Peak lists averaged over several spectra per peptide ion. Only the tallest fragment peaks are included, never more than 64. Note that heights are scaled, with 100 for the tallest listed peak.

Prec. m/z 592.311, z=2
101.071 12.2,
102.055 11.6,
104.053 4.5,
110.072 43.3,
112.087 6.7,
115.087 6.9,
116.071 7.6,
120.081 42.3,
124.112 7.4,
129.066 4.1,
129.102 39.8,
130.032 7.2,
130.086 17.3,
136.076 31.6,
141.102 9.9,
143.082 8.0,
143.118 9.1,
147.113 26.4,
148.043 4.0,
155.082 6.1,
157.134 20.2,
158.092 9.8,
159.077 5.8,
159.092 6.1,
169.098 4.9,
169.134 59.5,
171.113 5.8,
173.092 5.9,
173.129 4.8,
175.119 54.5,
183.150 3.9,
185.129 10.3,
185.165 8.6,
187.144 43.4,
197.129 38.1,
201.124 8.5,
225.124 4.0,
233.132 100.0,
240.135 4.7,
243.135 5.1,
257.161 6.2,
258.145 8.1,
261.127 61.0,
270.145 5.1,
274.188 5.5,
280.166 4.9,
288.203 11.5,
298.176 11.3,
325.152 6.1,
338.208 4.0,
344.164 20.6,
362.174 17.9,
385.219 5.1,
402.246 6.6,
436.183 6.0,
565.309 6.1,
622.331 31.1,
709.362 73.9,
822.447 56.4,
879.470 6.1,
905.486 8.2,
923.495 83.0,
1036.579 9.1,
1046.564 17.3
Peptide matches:
1. M[Oxidation]LTLSGYQVR, 0.99
Mods: oxidation on M1; Formula: C51H86N14O16S; Intensity explained: 59%; Backbone bonds with an ion: 9 of 9
Peak annotations:
imm(Q) 101.071
imm(M) 104.053
imm(R-NH3) 112.087
imm(Y) 136.076
y1-NH3+ 158.092
internal LS-CO 173.129
y1+ 175.119
b2-CH4SO+ 197.129
internal LS 201.124
a2+ 233.132
internal LSG-H2O 240.135
y2-NH3+ 257.161
internal LSG 258.145
b2+ 261.127
y2+ 274.188
b3-CH4SO+ 298.176
b3-H2O+ 344.164
b3+ 362.174
y3-NH3+ 385.219
y3+ 402.246
internal SGYQ 436.183
y4+ 565.309
y5+ 622.331
y6+ 709.362
y7+ 822.447
y8-H2O+ 905.486
y8+ 923.495
y9+ 1036.579

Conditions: Material from Escherichia coli was analysed. Ion dissociation was performed by HCD.